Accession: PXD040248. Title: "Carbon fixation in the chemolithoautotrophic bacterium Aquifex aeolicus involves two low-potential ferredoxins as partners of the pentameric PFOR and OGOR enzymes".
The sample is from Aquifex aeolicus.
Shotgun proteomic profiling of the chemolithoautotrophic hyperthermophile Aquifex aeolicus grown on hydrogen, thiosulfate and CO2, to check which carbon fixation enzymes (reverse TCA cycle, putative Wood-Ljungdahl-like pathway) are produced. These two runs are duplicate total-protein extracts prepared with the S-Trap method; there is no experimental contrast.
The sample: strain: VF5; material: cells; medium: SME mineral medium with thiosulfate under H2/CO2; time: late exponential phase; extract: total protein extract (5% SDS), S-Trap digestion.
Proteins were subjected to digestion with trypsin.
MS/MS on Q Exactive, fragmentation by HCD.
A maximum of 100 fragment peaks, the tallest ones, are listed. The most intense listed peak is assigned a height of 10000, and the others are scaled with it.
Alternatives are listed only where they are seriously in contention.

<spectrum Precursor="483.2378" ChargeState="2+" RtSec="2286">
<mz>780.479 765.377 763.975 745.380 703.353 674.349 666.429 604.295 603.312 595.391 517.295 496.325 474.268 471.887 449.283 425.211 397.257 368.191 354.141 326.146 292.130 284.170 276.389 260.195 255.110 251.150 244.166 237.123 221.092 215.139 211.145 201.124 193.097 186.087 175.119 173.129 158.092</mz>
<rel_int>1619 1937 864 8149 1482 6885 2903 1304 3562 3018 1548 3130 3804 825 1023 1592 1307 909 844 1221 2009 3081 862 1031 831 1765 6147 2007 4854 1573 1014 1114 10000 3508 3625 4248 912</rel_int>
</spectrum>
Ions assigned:
m/z 175.119: y1 +R
m/z 474.268: y4 +GIE
m/z 603.312: y5 +E
m/z 674.349: y6 +A
m/z 745.380: y7 +A
m/z 221.092: b2 +GY
m/z 292.130: b3 +A
m/z 158.092: y1-NH3
m/z 193.097: a2
Assignment: GYAAEGIER
Confidence: 99%
Could also be: -
Modified residues: none
Monoisotopic mass: 964.4614 Da
Error: -0.4 ppm
Bonds covered: 5 of 8
Source protein: Penicillin binding protein 2 (pbpA2, O66831)
Residues: 193-201
Precursor neutral mass: 964.461 Da